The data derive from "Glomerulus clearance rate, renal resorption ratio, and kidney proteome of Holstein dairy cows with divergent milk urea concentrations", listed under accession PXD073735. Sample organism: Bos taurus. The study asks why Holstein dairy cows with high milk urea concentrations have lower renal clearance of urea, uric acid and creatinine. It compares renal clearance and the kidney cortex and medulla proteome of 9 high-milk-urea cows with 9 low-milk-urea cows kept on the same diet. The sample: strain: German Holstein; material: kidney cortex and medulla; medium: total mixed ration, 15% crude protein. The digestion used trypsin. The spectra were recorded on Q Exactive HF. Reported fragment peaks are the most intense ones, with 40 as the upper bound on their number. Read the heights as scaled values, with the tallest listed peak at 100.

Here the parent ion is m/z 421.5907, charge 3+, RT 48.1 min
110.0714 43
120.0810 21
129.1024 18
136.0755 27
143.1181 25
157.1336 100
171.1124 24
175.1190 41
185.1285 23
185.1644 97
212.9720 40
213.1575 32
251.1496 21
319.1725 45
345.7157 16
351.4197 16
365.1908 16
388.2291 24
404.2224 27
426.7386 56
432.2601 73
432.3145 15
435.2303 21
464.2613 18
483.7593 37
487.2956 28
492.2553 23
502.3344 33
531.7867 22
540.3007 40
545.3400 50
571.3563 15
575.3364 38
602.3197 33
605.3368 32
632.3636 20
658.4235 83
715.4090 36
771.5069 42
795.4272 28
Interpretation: LGPSHILIISGR, 99%
Calculated monoisotopic mass: 1261.7507 Da
Precursor mass error: -0.3 ppm
Explained intensity: 38%
From protein: Solute carrier family 2, facilitated glucose transporter member 2 (SLC2A2, P58351)
Protein's organism: Bos taurus
Measured neutral mass: 1261.750 Da
Residues whose order the peaks leave open: P3-H5, S10-G11
Ions assigned: y1 (175.1190), y3 (319.1725), y4 (432.2601), y5 (545.3400), y6 (658.4235), y7 (771.5069), y11++ (575.3364), b2 (171.1124), b5 (492.2553), b6 (605.3368), a2 (143.1181), a5 (464.2613), imm H (110.0714)